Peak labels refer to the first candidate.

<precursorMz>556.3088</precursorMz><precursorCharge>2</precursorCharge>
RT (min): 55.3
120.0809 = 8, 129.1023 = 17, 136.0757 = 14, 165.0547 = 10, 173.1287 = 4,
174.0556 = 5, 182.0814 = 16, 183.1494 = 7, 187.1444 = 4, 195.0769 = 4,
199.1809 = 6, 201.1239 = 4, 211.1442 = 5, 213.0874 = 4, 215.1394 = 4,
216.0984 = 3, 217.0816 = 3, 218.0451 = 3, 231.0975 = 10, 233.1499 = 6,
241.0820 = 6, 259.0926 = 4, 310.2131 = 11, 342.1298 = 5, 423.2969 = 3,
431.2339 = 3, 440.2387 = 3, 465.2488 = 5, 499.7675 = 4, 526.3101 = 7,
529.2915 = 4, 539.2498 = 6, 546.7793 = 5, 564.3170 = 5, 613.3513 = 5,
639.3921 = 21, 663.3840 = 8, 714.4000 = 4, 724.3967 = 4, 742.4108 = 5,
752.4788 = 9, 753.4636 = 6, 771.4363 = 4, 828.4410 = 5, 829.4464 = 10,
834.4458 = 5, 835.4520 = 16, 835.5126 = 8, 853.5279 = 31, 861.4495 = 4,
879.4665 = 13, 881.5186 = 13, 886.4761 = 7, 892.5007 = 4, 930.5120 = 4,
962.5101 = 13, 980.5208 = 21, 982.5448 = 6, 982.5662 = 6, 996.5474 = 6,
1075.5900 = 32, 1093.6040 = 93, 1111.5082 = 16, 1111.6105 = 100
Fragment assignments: y2 233.1499 | y4 526.3101 | y5 639.3921 | y6 752.4788 | y7 853.5279 | y8 982.5662 | b2 259.0926 | b6 742.4108 | b7 879.4665 | b7++ 440.2387 | b8 980.5208 | y2-H2O 215.1394 | y7-H2O 835.5126 | b2-H2O 241.0820 | b3-H2O 342.1298 | b6-H2O 724.3967 | b7-H2O++ 431.2339 | b8-H2O 962.5101 | a2 231.0975 | precursor 1111.6105
Rank 1: EETILRHTL
Probability correct: 99%
Molecular formula: C48H82N14O16
Theoretical neutral mass: 1110.6033 Da
Precursor error: -0.2 ppm
Bonds covered: 8 of 8
Stretches of unproven order: none

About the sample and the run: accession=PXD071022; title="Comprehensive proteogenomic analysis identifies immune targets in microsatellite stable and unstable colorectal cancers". The sample under study is from Homo sapiens. The spectra come from peptides that were not subjected to protease digestion. The spectra were recorded on Orbitrap Ascend.